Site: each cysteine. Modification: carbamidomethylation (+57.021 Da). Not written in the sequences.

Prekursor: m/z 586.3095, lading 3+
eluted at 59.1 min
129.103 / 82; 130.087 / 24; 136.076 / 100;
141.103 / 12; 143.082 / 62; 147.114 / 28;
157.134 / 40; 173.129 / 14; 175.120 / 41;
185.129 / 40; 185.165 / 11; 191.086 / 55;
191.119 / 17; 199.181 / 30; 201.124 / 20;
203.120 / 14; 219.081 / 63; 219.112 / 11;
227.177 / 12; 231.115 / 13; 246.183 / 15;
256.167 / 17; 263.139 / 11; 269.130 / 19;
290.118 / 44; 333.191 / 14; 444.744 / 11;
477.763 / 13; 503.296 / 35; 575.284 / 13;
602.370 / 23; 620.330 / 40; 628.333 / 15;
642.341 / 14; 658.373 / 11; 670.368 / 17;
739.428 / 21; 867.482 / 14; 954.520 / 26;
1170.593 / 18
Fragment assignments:
- 175.120: y1
- 333.191: y3
- 503.296: y5
- 602.370: y6
- 739.428: y7
- 867.482: y9
- 954.520: y10
- 477.763: y10(2+)
- 1170.593: y12
- 642.341: y13(2+)
- 219.081: b2
- 290.118: b3
- 191.086: a2
- 256.167: int(ALA)
Best hit: SMALALSESGAHVAVASR
Conf.: almost certain
Elemental formula: C73H125N23O25S | Theoretical neutral mass: 1755.8938 Da | Share of listed intensity explained: 37% | Bond coverage: 11 of 17 | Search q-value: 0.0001 | Neutral mass: 1755.907 Da

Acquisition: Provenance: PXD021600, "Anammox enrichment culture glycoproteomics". The study covers Candidatus Kuenenia stuttgartensis and Candidatus Brocadia sapporoensis. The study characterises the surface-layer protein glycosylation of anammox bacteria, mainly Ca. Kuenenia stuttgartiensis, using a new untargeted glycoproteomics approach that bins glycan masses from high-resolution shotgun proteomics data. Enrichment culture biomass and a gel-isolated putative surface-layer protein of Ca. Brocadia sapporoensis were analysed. The proteins had been digested by trypsin. Instrument: Q Exactive; fragmentation: HCD.